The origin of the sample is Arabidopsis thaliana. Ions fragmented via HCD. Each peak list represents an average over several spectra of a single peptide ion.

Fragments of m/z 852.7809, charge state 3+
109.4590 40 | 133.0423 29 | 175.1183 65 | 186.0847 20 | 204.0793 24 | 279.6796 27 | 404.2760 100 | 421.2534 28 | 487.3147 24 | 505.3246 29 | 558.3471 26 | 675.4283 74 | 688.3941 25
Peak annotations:
133.04 → C(cam) immonium
175.12 → y1
186.08 → int(NA)
404.28 → b1
487.31 → b2-H2O
505.32 → b2
558.35 → b3-H2O
675.43 → b4
688.39 → y6
Possible peptides:
* (itraq8)-VTAVTTEC(cam)AFDALNAASLLER, 90%
Intensity explained: 77%
Source protein: Alanine--tRNA ligase (ALATS, P36428)
Residues: 794-814
Stretches of unproven order: A3-V4, T5-A15, A16-E20